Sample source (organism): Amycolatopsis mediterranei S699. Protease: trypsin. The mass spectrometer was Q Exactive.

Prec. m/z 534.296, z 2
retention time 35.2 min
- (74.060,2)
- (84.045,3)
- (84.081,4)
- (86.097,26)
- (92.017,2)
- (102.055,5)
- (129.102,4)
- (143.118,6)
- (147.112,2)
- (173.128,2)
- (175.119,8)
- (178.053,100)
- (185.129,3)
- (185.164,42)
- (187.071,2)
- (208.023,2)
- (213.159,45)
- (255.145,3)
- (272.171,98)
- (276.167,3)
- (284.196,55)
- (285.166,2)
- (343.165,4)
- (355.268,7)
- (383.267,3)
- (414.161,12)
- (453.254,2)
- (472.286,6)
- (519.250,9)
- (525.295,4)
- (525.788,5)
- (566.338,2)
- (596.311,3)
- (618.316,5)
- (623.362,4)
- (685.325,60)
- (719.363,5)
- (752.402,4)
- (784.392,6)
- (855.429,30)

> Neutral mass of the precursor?
1066.577 Da, found by subtracting 1.00728 from the m/z and multiplying the difference by 2.

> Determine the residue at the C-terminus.
The residue is arginine (R).

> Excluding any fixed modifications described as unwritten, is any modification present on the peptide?
No modification to report.

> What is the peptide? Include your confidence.
#1 VIAVPSNDPR, probability 0.99

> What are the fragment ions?
y(1) +R	175.12
y(2) +P	272.17
y(6)	685.33
y(6)^2	343.17
y(7) +V	784.39
y(8) +A	855.43
b(2) +VI	213.16
b(3) +A	284.20
b(4) +V	383.27
y(2)-NH3	255.15
a(2)	185.16
a(4)	355.27
int IA	185.13
int PSND	414.16
imm. L/I	86.10

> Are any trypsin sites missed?
No missed cleavages.

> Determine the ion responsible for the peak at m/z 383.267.
m/z 383.267 is assigned as b(4), that is, the first 4 residues (VIAV), charge 1+.

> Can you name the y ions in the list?
y1, y2, y6, y7 and y8.

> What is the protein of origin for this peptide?
Inorganic pyrophosphatase (ppa, A0A9R0P6W8), residues 92 to 101.